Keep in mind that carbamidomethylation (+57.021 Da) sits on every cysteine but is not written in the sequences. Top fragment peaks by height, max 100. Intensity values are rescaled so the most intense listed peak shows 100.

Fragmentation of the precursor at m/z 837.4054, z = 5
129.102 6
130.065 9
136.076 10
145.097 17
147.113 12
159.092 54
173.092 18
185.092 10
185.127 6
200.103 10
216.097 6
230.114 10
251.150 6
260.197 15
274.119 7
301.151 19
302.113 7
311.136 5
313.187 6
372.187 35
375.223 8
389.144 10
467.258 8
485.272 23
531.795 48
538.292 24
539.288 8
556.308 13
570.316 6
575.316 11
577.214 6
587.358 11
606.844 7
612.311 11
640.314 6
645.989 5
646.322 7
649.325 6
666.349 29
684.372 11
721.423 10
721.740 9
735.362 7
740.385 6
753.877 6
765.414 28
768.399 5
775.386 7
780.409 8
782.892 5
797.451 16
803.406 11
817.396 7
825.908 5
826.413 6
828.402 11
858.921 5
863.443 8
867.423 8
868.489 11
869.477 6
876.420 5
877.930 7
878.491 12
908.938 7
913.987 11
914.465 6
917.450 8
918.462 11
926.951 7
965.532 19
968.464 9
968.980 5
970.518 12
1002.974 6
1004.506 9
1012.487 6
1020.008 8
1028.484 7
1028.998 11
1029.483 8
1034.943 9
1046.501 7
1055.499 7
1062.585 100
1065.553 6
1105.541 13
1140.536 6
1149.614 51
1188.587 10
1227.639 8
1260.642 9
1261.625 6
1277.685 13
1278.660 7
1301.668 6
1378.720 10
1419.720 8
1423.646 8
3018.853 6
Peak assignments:
147.113 y1 +K
260.197 y2 +L
375.223 y3 +D
538.292 y4 +Y
666.349 y5 +Q
765.414 y6 +V
878.491 y7 +L
965.532 y8 +S
1062.585 y9 +P
531.795 y9++
1149.614 y10 +S
575.316 y10++
1277.685 y11 +Q
1378.720 y12 +T
740.385 y13++ +T
877.930 y16++ +MGS
1028.484 y18++ +WD
173.092 b2 +TA
301.151 b3 +Q
372.187 b4 +A
485.272 b5 +L
556.308 b6 +A
684.372 b7 +Q
797.451 b8 +L
868.489 b9 +A
1419.720 b14
753.877 b15++ +S
825.908 b17++ +GS
926.951 b19++ +TT
129.102 y1-H2O
649.325 y5-NH3
1260.642 y11-NH3
775.386 y14-NH3++
803.406 y15-H2O++
467.258 b5-H2O
539.288 b6-NH3
817.396 b17-NH3++
867.423 b18-H2O++
918.462 b19-NH3++
968.464 b20-H2O++
968.980 b20-NH3++
1012.487 b21-NH3++
1055.499 b22-H2O++
145.097 a2
1046.501 p++++
185.092 int(SP)
185.127 int(AL)
200.103 int(AQ)
216.097 int(SQ)
230.114 int(TQ)
274.119 int(SW)
302.113 int(WD)
313.187 int(QAL)
389.144 int(SWD)
136.076 imm Y
159.092 imm W
826.413 b17++ isotope
Likeliest peptide: TAQALAQLAAQHSQSGSTTTSSWDMGSTTQSPSLVQYDLK
Estimated confidence: 99%
Chemical formula: C176H280N50O66S
Calculated mass: 4181.9811 Da
Bonds covered: 27 of 39
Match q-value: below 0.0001

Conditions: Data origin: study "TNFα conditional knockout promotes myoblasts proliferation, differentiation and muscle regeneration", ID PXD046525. The sample derives from Mus musculus. The sample: material: primary myoblasts; genotype: floxed control (Tnf flox); time: 2 days differentiation; extract: nuclear protein fraction. enzyme=trypsin. For these measurements the instrument was Orbitrap Exploris 480 and fragmentation was done by HCD.